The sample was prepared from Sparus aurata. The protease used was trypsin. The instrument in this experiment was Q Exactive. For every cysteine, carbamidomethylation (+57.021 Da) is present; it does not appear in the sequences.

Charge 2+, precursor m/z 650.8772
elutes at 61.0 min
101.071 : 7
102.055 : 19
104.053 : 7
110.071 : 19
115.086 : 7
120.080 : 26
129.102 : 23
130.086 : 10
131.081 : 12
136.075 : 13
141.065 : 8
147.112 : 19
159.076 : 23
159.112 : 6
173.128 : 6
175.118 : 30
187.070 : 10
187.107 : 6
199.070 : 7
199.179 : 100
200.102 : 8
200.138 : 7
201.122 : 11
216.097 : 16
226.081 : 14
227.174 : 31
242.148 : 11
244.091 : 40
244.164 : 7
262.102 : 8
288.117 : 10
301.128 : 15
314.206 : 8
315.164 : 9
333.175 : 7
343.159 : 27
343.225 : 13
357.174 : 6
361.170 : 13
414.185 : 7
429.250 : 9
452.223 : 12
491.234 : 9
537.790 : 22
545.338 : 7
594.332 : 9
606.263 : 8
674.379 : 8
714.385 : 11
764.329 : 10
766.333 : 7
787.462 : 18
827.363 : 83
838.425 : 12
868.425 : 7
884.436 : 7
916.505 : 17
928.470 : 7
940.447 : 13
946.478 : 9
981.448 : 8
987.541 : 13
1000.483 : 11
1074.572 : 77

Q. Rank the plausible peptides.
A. LISAEIERIEK (firm)

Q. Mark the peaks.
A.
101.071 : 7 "?"
102.055 : 19 "imm(E)"
104.053 : 7 "?"
110.071 : 19 "?"
115.086 : 7 "?"
120.080 : 26 "?"
129.102 : 23 "y1-H2O+"
130.086 : 10 "y1-NH3+"
131.081 : 12 "?"
136.075 : 13 "?"
141.065 : 8 "?"
147.112 : 19 "y1+"
159.076 : 23 "?"
159.112 : 6 "?"
173.128 : 6 "?"
175.118 : 30 "?"
187.070 : 10 "?"
187.107 : 6 "?"
199.070 : 7 "?"
199.179 : 100 "a2+"
200.102 : 8 "?"
200.138 : 7 "?"
201.122 : 11 "?"
216.097 : 16 "?"
226.081 : 14 "?"
227.174 : 31 "b2+"
242.148 : 11 "?"
244.091 : 40 "?"
244.164 : 7 "?"
262.102 : 8 "?"
288.117 : 10 "internal-SAE"
301.128 : 15 "?"
314.206 : 8 "b3+"
315.164 : 9 "?"
333.175 : 7 "?"
343.159 : 27 "?"
343.225 : 13 "?"
357.174 : 6 "?"
361.170 : 13 "?"
414.185 : 7 "?"
429.250 : 9 "?"
452.223 : 12 "?"
491.234 : 9 "?"
537.790 : 22 "y9++"
545.338 : 7 "y4+"
594.332 : 9 "y10++"
606.263 : 8 "?"
674.379 : 8 "y5+"
714.385 : 11 "?"
764.329 : 10 "?"
766.333 : 7 "?"
787.462 : 18 "y6+"
827.363 : 83 "?"
838.425 : 12 "?"
868.425 : 7 "?"
884.436 : 7 "?"
916.505 : 17 "y7+"
928.470 : 7 "?"
940.447 : 13 "?"
946.478 : 9 "?"
981.448 : 8 "?"
987.541 : 13 "y8+"
1000.483 : 11 "?"
1074.572 : 77 "y9+"

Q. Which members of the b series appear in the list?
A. b2 and b3.

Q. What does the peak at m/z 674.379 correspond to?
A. m/z 674.379 is identified as y5+, representing the last 5 residues (ERIEK), charge 1+.